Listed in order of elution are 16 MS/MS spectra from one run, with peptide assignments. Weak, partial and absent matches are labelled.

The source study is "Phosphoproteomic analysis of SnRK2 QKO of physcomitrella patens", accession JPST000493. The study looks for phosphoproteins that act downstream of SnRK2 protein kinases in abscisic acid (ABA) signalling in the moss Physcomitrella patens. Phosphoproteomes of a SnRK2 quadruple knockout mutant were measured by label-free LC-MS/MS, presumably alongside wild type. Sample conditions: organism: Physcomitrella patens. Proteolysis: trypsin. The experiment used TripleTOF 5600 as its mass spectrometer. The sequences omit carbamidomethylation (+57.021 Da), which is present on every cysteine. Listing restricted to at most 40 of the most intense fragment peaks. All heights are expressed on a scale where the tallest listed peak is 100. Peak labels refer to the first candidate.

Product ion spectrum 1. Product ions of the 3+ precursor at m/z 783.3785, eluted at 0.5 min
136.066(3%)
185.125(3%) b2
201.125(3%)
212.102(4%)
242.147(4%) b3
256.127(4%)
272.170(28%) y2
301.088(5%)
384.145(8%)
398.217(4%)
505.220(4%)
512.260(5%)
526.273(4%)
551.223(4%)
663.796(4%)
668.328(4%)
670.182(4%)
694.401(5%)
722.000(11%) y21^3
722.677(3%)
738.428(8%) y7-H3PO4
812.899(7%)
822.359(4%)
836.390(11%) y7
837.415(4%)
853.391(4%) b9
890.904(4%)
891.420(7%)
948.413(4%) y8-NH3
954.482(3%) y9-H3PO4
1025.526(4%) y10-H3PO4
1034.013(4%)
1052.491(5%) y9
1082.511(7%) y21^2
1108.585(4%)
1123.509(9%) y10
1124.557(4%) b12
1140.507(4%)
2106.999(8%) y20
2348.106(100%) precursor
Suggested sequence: LAGPNDGVEVATTASEPAKTS[Phospho]PR
Certainty: probable, 85%
Alternatives: LAGPNDGVEVATTASEPAKT[Phospho]SPR (unlikely, 5%)
The fragments leave the site open.

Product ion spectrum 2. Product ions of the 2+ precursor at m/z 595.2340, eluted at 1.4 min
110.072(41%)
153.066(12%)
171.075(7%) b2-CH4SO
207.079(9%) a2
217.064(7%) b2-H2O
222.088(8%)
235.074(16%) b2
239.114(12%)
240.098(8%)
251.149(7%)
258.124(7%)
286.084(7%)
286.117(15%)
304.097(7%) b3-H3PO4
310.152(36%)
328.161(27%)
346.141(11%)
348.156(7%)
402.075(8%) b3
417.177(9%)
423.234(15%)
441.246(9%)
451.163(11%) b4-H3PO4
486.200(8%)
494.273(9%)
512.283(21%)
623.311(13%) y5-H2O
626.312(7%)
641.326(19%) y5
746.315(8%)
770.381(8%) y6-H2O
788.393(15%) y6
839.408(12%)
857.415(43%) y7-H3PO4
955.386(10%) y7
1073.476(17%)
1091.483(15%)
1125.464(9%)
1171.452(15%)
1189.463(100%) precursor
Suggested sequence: M[Oxidation]SS[Phospho]FTLS[Phospho]LK
Certainty: likely, 65%
Alternatives: M[Oxidation]SSFT[Phospho]LS[Phospho]LK (unlikely, 20%); M[Oxidation]SS[Phospho]FT[Phospho]LSLK (unlikely, 5%)
The fragments leave the site open.

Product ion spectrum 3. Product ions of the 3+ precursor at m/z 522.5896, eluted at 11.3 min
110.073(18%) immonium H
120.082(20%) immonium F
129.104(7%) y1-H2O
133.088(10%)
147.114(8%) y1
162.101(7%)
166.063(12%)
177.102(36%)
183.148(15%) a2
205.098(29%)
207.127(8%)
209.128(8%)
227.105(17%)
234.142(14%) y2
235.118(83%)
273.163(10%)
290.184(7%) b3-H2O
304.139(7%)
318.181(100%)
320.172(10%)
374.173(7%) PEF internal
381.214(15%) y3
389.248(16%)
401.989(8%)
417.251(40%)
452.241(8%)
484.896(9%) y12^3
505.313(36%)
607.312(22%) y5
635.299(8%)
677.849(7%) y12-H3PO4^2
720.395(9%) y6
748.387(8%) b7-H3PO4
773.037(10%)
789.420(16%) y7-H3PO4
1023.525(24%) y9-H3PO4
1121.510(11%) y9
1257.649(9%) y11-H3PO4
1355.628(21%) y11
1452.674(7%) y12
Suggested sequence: LPPHPHS[Phospho]LPEFSK
Certainty: confident, 99%

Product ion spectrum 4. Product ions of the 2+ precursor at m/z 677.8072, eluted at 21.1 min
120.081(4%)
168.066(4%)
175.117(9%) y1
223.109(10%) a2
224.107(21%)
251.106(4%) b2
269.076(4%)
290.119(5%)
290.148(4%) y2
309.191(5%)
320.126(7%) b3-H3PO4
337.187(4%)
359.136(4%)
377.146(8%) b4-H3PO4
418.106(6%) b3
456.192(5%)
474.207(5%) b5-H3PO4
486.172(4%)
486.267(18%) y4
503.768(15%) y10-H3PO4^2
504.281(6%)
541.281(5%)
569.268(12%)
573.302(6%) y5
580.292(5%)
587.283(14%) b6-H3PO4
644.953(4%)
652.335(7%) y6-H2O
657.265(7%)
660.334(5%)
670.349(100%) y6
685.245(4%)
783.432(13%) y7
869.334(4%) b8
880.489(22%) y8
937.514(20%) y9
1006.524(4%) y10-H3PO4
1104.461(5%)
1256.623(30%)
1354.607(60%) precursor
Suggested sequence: SYS[Phospho]GPLPSPVDR
Certainty: confident, 98%

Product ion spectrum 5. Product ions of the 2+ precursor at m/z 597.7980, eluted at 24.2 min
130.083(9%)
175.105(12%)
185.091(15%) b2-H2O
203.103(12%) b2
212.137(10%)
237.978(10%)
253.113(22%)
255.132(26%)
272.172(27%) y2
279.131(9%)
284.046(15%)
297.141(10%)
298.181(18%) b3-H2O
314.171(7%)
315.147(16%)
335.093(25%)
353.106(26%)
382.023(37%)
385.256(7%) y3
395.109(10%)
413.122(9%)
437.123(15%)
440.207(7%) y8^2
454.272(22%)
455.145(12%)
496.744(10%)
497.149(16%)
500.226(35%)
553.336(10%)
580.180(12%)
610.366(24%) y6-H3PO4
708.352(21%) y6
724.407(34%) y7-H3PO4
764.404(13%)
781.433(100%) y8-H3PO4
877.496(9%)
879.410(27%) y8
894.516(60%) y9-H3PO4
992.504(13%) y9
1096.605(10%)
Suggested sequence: TTLGNGVS[Phospho]LPR
Certainty: confident, 99%

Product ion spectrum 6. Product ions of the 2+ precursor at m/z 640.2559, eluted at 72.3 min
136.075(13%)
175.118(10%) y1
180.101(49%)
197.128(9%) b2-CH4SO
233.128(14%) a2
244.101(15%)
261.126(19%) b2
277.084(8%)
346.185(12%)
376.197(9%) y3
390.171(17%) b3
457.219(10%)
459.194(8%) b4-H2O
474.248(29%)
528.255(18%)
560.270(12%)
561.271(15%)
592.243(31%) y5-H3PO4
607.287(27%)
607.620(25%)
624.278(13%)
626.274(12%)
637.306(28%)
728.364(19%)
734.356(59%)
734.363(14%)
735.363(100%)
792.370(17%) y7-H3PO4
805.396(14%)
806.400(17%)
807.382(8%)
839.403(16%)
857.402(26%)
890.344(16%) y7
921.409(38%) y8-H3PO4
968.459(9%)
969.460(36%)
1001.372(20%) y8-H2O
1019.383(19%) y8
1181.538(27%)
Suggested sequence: LM[Oxidation]ESLM[Oxidation]S[Phospho]SNR
Certainty: probable, 85%
Alternatives: LM[Oxidation]ESLM[Oxidation]SS[Phospho]NR (unlikely, 10%)
The fragments leave the site open.

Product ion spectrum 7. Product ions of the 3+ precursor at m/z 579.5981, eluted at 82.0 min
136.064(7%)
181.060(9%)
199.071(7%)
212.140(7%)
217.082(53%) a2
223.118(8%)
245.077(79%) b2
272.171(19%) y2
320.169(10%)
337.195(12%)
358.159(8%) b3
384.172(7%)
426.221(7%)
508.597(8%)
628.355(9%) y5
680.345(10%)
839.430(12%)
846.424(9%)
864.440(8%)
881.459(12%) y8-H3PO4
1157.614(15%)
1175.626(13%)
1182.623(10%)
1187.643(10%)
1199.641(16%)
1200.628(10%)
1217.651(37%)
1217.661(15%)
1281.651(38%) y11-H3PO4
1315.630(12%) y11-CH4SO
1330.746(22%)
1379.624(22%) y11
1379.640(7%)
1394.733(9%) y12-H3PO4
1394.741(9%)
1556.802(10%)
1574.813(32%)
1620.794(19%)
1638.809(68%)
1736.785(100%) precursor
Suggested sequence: DELPM[Oxidation]RPSS[Phospho]AERPR
Certainty: possible, 55%
Alternatives: DELPM[Oxidation]RPS[Phospho]SAERPR (unlikely, 35%)
The fragments leave the site open.

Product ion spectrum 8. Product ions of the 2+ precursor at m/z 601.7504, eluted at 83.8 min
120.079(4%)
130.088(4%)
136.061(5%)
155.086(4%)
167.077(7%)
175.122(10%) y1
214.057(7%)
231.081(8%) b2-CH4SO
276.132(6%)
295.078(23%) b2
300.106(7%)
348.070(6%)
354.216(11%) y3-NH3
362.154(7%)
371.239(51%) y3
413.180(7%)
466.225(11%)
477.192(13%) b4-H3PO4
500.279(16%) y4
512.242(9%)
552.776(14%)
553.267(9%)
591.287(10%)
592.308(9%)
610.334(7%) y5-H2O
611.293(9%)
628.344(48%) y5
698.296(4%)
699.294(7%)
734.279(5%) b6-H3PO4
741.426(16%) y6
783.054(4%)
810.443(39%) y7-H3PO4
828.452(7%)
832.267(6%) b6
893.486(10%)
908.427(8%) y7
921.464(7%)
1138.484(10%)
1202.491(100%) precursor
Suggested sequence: M[Oxidation]M[Oxidation]S[Phospho]IQEPVR
Certainty: confident, 99%

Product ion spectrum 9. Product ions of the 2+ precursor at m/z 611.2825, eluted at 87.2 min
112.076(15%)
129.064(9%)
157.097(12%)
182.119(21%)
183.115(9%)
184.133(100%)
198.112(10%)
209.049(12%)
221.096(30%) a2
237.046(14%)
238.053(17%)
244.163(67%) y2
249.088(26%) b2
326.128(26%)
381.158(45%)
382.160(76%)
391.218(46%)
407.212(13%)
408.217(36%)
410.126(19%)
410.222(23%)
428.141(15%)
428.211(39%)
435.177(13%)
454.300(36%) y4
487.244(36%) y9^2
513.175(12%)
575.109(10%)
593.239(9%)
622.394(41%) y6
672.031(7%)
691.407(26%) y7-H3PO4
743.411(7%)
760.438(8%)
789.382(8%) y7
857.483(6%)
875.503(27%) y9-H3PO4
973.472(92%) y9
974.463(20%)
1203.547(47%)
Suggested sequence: M[Oxidation]TPSS[Phospho]PAPLPK
Certainty: confident, 98%

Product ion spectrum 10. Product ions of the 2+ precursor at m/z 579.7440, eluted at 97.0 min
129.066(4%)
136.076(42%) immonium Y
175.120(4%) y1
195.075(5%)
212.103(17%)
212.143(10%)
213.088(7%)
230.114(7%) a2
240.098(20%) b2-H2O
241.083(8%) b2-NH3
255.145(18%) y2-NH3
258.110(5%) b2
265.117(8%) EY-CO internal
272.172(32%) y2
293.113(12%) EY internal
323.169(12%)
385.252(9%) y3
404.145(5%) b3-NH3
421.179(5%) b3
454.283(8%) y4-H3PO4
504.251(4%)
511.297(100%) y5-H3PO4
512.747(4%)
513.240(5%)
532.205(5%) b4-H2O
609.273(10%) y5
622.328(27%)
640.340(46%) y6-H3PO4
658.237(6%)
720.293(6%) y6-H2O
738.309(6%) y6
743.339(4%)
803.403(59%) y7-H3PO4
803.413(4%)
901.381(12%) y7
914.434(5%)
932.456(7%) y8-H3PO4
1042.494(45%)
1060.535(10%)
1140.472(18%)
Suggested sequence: QEYEGS[Phospho]LPR
Certainty: confident, 99%

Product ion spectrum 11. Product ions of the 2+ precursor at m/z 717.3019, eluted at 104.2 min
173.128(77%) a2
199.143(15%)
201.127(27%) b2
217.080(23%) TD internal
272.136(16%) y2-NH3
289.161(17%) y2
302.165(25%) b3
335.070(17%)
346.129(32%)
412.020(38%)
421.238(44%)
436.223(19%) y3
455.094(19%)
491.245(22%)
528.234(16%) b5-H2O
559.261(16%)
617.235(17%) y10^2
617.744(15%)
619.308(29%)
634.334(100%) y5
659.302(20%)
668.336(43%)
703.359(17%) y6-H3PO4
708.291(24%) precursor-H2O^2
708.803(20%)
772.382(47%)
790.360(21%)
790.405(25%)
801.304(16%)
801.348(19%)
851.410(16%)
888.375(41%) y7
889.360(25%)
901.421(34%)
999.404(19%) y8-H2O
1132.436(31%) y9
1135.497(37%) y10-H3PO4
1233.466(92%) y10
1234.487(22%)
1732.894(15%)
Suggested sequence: SITDESS[Phospho]PTFNR
Certainty: probable, 95%
Alternatives: SITDES[Phospho]SPTFNR (unlikely, 5%)
The fragments leave the site open.

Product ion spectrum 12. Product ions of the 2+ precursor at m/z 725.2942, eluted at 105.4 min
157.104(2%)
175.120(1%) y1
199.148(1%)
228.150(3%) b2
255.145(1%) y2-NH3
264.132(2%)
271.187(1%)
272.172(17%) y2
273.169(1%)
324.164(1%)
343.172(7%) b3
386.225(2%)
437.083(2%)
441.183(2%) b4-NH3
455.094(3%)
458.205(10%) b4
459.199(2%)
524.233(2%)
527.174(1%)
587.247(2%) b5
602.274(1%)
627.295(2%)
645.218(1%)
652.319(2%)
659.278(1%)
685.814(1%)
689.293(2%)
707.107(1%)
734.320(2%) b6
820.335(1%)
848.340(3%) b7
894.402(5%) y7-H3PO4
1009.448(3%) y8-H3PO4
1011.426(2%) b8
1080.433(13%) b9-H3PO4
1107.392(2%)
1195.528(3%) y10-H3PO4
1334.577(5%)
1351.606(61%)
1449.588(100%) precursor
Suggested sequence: RADDEFNYS[Phospho]PR
Certainty: confident, 99%

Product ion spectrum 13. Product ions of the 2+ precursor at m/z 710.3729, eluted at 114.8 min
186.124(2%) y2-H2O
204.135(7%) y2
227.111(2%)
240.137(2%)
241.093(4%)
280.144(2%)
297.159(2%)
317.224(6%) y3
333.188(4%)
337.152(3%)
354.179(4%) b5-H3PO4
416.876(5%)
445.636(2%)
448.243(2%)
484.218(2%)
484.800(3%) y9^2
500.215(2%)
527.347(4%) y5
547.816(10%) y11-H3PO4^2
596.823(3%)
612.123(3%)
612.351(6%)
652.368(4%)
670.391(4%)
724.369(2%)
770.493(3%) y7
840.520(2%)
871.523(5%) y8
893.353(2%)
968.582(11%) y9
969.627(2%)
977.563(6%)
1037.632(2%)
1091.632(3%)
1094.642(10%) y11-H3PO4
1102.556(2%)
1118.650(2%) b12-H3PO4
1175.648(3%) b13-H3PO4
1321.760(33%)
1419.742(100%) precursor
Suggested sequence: GGIGS[Phospho]PTSRPLIGK
Certainty: confident, 99%

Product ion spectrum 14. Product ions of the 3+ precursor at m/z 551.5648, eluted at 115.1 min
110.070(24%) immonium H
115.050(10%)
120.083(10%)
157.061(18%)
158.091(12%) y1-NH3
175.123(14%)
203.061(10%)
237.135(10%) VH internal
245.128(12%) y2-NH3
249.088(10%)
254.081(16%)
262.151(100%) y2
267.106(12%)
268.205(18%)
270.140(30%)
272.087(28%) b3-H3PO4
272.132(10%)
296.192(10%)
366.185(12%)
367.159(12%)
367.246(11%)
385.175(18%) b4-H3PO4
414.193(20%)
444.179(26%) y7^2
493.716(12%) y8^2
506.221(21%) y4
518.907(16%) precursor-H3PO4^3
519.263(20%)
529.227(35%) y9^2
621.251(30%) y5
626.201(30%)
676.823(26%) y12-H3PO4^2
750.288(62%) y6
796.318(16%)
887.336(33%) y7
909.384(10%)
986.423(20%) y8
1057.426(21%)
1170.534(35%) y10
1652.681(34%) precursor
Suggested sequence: SDS[Phospho]LLAVHEDEDSR
Certainty: probable, 95%

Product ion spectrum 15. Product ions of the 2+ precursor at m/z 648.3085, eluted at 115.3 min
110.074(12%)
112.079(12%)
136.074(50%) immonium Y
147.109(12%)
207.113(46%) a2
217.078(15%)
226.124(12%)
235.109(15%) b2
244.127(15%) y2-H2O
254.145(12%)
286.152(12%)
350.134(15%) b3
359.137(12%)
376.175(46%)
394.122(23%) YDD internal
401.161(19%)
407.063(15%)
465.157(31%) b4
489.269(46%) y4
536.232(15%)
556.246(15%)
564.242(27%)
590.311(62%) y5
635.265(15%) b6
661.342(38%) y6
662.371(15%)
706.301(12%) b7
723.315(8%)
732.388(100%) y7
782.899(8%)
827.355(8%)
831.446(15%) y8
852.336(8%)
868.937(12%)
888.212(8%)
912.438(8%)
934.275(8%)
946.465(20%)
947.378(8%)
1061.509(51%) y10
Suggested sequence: AYDDVAATINDK
Certainty: confident, 99%

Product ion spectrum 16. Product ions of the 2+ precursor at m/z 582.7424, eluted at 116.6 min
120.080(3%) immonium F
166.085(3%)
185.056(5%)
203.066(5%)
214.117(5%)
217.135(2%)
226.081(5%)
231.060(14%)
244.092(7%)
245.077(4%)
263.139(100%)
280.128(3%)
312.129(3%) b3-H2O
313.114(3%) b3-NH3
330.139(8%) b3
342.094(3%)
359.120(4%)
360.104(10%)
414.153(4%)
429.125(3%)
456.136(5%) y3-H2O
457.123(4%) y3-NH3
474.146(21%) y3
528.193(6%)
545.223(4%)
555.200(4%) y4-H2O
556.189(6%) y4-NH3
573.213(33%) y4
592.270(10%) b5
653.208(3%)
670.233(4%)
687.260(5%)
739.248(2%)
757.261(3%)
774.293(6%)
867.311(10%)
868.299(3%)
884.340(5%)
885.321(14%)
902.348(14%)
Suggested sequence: [Gln->pyro-Glu]-QFAYVVS[Phospho]CK
Certainty: possible, 45%
Alternatives: EDDNVAESER selected as M+1 (unlikely, 5%)
The fragments do not clearly separate these candidates.